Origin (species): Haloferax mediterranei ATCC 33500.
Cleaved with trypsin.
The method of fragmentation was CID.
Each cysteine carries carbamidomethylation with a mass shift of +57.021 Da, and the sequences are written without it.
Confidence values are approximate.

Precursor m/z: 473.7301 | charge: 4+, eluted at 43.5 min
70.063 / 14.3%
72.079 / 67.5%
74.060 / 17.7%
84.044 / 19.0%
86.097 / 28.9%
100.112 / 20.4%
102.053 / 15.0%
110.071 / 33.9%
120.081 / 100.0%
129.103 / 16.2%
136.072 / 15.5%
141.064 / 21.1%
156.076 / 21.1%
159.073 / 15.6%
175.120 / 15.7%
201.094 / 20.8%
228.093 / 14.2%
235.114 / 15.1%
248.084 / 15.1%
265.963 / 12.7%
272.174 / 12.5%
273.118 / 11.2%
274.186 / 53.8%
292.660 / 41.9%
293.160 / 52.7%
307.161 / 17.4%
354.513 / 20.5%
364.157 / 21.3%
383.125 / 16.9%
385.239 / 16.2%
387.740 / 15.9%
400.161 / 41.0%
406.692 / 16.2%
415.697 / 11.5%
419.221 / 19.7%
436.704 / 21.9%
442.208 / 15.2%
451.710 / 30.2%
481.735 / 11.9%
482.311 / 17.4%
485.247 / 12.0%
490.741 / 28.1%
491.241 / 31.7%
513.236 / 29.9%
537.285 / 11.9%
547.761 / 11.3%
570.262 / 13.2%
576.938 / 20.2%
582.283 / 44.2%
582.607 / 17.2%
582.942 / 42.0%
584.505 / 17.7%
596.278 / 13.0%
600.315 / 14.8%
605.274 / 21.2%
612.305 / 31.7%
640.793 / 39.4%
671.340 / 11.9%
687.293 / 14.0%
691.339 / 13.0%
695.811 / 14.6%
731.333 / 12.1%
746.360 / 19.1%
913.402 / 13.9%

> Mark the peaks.
175.120 y1 +R
274.186 y2 +V
746.360 y6
442.208 y7 2+ +H
490.741 y8 2+ +P
547.761 y9 2+ +N
605.274 y10 2+ +D
640.793 y11 2+ +A
582.283 y15 3+
400.161 b3 +FDH
513.236 b4 +L
612.305 b5 +V
695.811 b12 2+
481.735 y8-H2O 2+
596.278 y10-H2O 2+
687.293 b12-NH3 2+
485.247 a4
364.157 internal-PHE
70.063 immonium P
72.079 immonium V
84.044 immonium E-H2O
86.097 immonium L/I
102.053 immonium E
110.071 immonium H
120.081 immonium F
491.241 y8 2+ isotope

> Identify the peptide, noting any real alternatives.
FDHLVADNPHEDVEVR
Assignment confidence: secure